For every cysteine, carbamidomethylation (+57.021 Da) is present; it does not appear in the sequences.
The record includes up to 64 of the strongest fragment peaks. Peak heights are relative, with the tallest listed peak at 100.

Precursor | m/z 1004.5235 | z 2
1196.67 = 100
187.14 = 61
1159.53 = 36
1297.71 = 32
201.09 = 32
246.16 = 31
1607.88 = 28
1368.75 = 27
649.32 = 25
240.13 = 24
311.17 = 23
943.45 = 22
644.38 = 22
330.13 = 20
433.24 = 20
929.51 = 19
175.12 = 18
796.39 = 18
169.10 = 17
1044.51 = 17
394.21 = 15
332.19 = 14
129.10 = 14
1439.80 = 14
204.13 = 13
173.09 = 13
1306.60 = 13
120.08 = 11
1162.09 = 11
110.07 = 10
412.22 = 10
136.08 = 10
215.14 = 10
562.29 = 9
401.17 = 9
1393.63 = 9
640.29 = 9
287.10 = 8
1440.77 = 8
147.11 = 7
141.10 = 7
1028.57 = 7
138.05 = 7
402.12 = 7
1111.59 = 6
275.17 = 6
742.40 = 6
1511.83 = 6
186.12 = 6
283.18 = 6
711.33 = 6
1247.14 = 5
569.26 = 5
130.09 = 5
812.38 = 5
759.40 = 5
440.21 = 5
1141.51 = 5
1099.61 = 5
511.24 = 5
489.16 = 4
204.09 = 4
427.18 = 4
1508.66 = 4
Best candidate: AEEAPAAATPAVGLDLGLDAR
Certainty: 0.99
PTMs: none; Calculated monoisotopic mass: 2007.0273 Da; Bonds covered: 14 of 20; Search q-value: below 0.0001; Precursor neutral mass: 2007.032 Da
Annotation: int AP-CO 141.10, int AP 169.10, a2 173.09, y1 175.12, b2 201.09, int APA 240.13, y2 246.16, int APAA 311.17, b3 330.13, b4 401.17, int PAAAT 412.22, int EEAP 427.18, b6 569.26, b7 640.29, y6 644.38, b8 711.33, y7 759.40, b9 812.38, y9 929.51, y10 1028.57, y11 1099.61, y12 1196.67, y13 1297.71, y14 1368.75, y15 1439.80, y17 1607.88

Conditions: Sample origin: Oryctolagus cuniculus. Conditions of this sample: material: brain-derived extracellular vesicles. Proteins were cut into peptides with trypsin. Acquisition instrument: Orbitrap Exploris 240.